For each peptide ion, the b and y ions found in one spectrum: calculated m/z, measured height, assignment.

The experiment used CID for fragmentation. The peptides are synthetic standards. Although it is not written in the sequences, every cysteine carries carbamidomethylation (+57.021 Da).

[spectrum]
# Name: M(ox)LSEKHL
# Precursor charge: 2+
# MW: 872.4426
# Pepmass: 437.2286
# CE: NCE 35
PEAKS
132.10[0.03] = y1+
261.13[0.45] = b2+
269.16[0.41] = y2+
303.15[0.01] = b5++
307.17[0.04] = y5++
348.16[0.09] = b3+
363.71[0.06] = y6++
371.68[0.62] = b6++
397.26[0.83] = y3+
477.20[0.16] = b4+
526.30[0.12] = y4+
605.30[0.09] = b5+
613.33[1.00] = y5+
726.41[0.09] = y6+
742.36[0.07] = b6+

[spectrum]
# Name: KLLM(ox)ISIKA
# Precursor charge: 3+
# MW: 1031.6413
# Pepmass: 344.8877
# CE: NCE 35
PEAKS
209.64[0.15] = y4++
218.15[0.06] = y2+
242.19[0.07] = b2+
251.66[0.50] = b4++
266.18[0.10] = y5++
308.20[0.09] = b5++
331.23[0.71] = y3+
351.71[0.21] = b6++
355.27[0.18] = b3+
396.24[0.07] = y7++
418.27[1.00] = y4+
452.78[0.03] = y8++
472.30[0.04] = b8++
502.31[0.63] = b4+
531.35[0.32] = y5+
615.39[0.13] = b5+

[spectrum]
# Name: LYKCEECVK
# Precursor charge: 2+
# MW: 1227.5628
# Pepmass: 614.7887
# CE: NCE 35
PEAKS
246.18[0.02] = y2+
277.15[0.04] = b2+
405.25[0.02] = b3+
406.21[0.12] = y3+
476.71[1.00] = y7++
535.25[0.11] = y4+
558.25[0.49] = y8++
565.28[0.09] = b4+
664.30[0.17] = y5+
694.32[0.05] = b5+
823.37[0.09] = b6+
824.33[0.97] = y6+
952.42[0.41] = y7+
983.40[0.03] = b7+
1082.46[0.10] = b8+
1115.49[0.02] = y8+

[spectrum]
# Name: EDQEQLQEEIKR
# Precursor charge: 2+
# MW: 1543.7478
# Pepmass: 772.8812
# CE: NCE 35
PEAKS
303.21[0.10] = y2+
373.14[0.04] = b3+
416.30[0.17] = y3+
458.27[0.02] = y7++
502.18[0.06] = b4+
522.30[0.04] = y8++
545.34[0.28] = y4+
586.82[0.05] = y9++
630.24[0.06] = b5+
650.85[1.00] = y10++
674.38[0.35] = y5+
708.36[0.33] = y11++
743.32[0.09] = b6+
802.44[0.53] = y6+
871.38[0.05] = b7+
915.53[0.48] = y7+
1000.42[0.04] = b8+
1043.58[0.29] = y8+
1129.46[0.06] = b9+
1172.63[0.11] = y9+
1242.55[0.06] = b10+
1370.64[0.01] = b11+

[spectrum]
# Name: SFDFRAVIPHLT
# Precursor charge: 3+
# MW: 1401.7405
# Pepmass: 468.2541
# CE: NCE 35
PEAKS
185.61[0.01] = y3++
234.13[0.01] = y4++
235.11[0.19] = b2+
290.68[0.02] = y5++
327.16[0.03] = b5++
340.21[0.02] = y6++
350.13[0.03] = b3+
362.67[0.02] = b6++
370.21[0.01] = y3+
375.73[0.03] = y7++
412.21[0.10] = b7++
453.78[0.45] = y8++
517.28[0.02] = b9++
527.31[0.19] = y9++
580.35[0.08] = y5+
584.83[1.00] = y10++
585.81[0.86] = b10++
642.35[0.08] = b11++
653.30[0.02] = b5+
658.36[0.04] = y11++
679.41[0.02] = y6+
750.45[0.01] = y7+
823.41[0.03] = b7+

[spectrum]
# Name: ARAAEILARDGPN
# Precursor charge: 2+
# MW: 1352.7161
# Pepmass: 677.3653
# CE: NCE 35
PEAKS
228.15[0.02] = b2+
476.79[0.04] = b9++
499.26[0.10] = b5+
534.30[1.00] = b10++
558.26[0.01] = y5+
562.81[0.08] = b11++
611.34[0.17] = b12++
612.35[0.04] = b6+
629.30[0.17] = y6+
641.85[0.07] = y12++
725.43[0.11] = b7+
796.47[0.02] = b8+
855.47[0.06] = y8+
984.51[0.01] = y9+
1055.55[0.02] = y10+
1126.59[0.05] = y11+

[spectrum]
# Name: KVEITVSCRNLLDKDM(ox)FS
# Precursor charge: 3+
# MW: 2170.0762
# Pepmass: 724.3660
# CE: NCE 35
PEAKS
228.17[0.02] = b2+
253.12[0.01] = y2+
357.21[0.03] = b3+
400.15[0.02] = y3+
470.30[0.03] = b4+
492.74[0.02] = y8++
515.18[0.02] = y4+
537.29[0.03] = b9++
549.76[0.02] = y9++
571.34[0.03] = b5+
594.31[0.07] = b10++
627.81[0.03] = y10++
643.28[0.12] = y5+
650.86[0.12] = b11++
670.41[0.07] = b6+
707.40[0.17] = b12++
707.83[0.12] = y11++
751.34[0.10] = y12++
757.45[0.02] = b7+
758.30[0.08] = y6+
764.91[0.25] = b13++
800.88[0.10] = y13++
828.96[0.08] = b14++
851.40[0.32] = y14++
871.39[0.07] = y7+
886.47[0.14] = b15++
907.94[0.31] = y15++
959.99[0.04] = b16++
972.46[1.00] = y16++
984.47[0.02] = y8+
1022.00[0.92] = y17++
1033.52[0.03] = b17++
1073.58[0.02] = b9+
1098.51[0.01] = y9+
1187.62[0.02] = b10+